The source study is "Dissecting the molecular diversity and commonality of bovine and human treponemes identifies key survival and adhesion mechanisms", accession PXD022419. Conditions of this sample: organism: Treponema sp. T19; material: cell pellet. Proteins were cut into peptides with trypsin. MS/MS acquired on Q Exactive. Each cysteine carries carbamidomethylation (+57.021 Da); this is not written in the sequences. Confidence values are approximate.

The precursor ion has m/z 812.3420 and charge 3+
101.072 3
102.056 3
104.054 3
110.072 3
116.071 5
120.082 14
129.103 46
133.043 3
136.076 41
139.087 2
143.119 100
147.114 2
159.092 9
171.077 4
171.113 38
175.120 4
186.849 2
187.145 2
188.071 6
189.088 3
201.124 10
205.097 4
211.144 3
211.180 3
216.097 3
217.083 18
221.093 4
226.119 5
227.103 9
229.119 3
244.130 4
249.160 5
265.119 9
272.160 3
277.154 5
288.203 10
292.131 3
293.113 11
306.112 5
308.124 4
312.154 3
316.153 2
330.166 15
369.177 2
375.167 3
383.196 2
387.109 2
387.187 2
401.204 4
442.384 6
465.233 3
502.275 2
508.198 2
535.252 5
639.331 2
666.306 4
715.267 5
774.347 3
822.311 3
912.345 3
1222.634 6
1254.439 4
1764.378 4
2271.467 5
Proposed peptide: AVTDLYEVDMRDDDDM(+15.99)KDSW
Posterior probability: 0.80
Competing matches: AVTDLYEVDM(+15.99)RDDDDMKDSW (prob. 0.05)
The peaks do not settle the modification site.
Protein: Flagellar filament outer layer protein FlaA (HMPREF9195_00015, A0AA87NS52)
Position in protein: 227-246
Fragment assignments under the best match:
ion	m/z
a2	143.119
imm Y	136.076
b2	171.113
int(TD)	217.083
int(TDL)	330.166
int(YE)	293.113
int(VT)	201.124
int(YE-CO)	265.119
imm W	159.092
y11(2+)	715.267
int(LY-CO)	249.160
y4	535.252
int(LY)	277.154
y1	205.097
int(KD)	244.130
imm E	102.056
y7	912.345
b3	272.160
int(TDL-H2O)	312.154
y13(2+)	822.311
int(TD-CO)	189.088
imm M	104.054
int(DL)	229.119
y2	292.131
b4-H2O	369.177
int(VTD)	316.153
b4	387.187